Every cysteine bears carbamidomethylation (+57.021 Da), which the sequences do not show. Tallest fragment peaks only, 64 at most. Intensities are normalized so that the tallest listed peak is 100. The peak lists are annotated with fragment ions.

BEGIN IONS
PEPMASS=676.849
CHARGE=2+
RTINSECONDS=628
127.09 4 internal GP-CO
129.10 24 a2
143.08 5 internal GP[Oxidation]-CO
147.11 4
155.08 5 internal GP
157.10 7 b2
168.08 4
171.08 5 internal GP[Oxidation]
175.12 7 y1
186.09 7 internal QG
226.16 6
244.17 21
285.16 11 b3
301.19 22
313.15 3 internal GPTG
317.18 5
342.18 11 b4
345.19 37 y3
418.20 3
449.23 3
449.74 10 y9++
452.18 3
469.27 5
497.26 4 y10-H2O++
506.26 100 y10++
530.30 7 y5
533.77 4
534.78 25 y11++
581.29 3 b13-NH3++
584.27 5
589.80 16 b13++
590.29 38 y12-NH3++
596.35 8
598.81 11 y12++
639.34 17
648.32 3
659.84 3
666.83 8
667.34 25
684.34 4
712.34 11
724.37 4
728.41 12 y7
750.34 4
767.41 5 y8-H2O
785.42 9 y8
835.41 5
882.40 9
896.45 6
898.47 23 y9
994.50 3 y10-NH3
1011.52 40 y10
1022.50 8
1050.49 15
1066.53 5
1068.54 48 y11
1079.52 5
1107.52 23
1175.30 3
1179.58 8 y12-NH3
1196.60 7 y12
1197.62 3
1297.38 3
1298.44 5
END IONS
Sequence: GVQGP[Oxidation]P[Oxidation]GPTGKP[Oxidation]GR, leaning
Neutral mass: 1351.683 Da

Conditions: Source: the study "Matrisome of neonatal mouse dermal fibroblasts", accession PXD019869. Derived from Mus musculus. Fibroblast-derived ECM decellularized (Triton X-100, ammonium hydroxide), solubilized in 8 M urea/DTT, deglycosylated, Lys-C/trypsin digested; nanoLC C18 120-min gradient, Orbitrap Velos Pro, data-dependent top-10 HCD. Sample details: material: extracellular matrix deposited by neonatal dermal fibroblasts; genotype: Spag17 heterozygous; extract: decellularized matrix, urea solubilized, deglycosylated, Lys-C/trypsin digest. For digestion, trypsin was used. Spectra were acquired on LTQ Orbitrap Velos.